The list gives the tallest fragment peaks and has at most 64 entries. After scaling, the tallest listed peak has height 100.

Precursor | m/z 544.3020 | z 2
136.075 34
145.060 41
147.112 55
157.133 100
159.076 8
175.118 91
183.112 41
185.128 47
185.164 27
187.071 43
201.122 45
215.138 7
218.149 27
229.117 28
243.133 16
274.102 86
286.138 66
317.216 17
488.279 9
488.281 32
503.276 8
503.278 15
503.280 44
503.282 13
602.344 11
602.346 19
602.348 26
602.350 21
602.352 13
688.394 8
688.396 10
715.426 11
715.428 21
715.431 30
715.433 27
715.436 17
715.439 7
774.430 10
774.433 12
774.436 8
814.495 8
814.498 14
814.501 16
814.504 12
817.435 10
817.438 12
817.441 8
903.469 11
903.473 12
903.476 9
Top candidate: SGEVLVGEVAK
Reliability: 99%
Elemental formula: C47H82N12O17
Calculated mass: 1086.5921 Da
Explained intensity: 32%
Backbone bonds with an ion: 8 of 10
Fragment ions:
m/z 145.060: b2
m/z 147.112: y1
m/z 201.122: y2-NH3
m/z 218.149: y2
m/z 274.102: b3
m/z 286.138: internal GEV
m/z 317.216: y3
m/z 503.282: y5
m/z 602.350: y6
m/z 715.436: y7
m/z 814.504: y8

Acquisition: Ancient human dental calculus from Bronze and Iron Age burials was analysed by shotgun proteomics to detect dietary (dairy) proteins and their animal sources over time. Samples span the Early Bronze Age to the Late Iron Age, and some individuals were extracted twice with different protocols. The sample was digested using trypsin. MS used: Q Exactive HF.